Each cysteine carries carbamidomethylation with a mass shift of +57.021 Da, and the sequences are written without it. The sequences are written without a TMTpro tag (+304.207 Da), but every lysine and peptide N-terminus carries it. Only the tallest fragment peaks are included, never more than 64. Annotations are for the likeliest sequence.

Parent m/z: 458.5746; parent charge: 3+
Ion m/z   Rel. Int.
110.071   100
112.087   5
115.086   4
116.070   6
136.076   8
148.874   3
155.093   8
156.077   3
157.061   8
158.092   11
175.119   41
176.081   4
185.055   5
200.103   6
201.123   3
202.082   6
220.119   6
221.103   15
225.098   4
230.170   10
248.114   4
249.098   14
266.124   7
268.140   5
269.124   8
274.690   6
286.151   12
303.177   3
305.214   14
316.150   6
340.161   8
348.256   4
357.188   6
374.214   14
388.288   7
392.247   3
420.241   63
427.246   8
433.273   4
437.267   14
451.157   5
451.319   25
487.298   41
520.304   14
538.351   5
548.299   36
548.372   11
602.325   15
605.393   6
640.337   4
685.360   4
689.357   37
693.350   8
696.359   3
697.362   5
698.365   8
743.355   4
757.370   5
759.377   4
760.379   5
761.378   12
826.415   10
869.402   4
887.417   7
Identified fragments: y1 +R at 175.119, y2 +Q at 303.177, y3 +A at 374.214, y4 +I at 487.298, y5 +D at 602.325, y6 +S at 689.357, y7 +H at 826.415, b1 +D at 420.241, b2 +Q at 548.299, b3 +H at 685.360, b5 +SD at 887.417, y1-17 at 158.092, y2-17 at 286.151, y3-17 at 357.188, b5-18 at 869.402, a1 at 392.247, a2 at 520.304, internal-AQ at 200.103, internal-HS at 225.098, internal-QH at 266.124, internal-SDI at 316.150, imm. H at 110.071, imm. R-17 at 112.087, intact tag at 305.214
Possible peptides:
1. DQHSDIAQR - high
Modified residues: only the fixed ones; Precursor mass error: -0.0 ppm; Source protein: Endoplasmic reticulum resident protein 44 (Erp44, Q9D1Q6); Cleavage: one end was not made by the enzyme; Order taken from the database: none

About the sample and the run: This sample is of Mus musculus origin. Sample details: material: chondrocytes; extract: total protein (unenriched); fraction: 09. Cleaved with trypsin. The mass spectrometer used for acquisition was Orbitrap Fusion Lumos.